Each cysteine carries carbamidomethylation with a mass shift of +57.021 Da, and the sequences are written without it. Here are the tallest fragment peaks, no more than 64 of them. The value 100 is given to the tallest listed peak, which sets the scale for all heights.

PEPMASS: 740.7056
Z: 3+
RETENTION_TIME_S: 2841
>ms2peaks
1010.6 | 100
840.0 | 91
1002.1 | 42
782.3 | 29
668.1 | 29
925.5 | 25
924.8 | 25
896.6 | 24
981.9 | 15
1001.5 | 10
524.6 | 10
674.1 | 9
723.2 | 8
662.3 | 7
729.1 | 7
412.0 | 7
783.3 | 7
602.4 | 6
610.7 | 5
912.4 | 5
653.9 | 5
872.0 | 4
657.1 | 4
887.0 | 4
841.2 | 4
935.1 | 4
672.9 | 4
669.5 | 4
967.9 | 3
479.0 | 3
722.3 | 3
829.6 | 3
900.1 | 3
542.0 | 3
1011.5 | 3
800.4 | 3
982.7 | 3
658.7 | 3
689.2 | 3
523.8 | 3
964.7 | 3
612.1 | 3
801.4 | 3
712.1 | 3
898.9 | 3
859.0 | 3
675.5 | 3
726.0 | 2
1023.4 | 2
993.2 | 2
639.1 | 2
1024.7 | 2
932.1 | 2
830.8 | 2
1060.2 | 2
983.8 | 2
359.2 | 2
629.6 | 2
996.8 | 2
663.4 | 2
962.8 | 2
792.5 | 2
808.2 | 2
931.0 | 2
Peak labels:
  359.2 y3
  782.3 y14^2
  840.0 y15^2
  896.6 y16^2
  924.8 y17^2
  981.9 y18^2
  1010.6 y19^2
  674.1 y19^3
  1001.5 y19-18^2
  668.1 y12^2 or y19-18^3
Candidate: SLGNGIDPMDVVEKYGADALR [very strong, 99%]
Modified residues: none
Bonds covered: 7 of 20
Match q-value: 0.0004
Source protein: Valine--tRNA ligase (valS, A0A2T5IR62)
Location: 528-548
Species: Trichococcus patagoniensis
Precursor neutral mass: 2219.095 Da
Stretches of unproven order: S1-L2, P8-D18, A19-R21

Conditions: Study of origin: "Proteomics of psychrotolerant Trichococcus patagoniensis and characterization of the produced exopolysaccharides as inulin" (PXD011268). The sample derives from Trichococcus patagoniensis. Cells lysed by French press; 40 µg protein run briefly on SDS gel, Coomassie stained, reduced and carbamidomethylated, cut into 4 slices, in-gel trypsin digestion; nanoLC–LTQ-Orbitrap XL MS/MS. The proteins had been digested by trypsin. MS2 fragmentation method: CID. Fragments were measured at unit resolution, so match them within 0.5 m/z.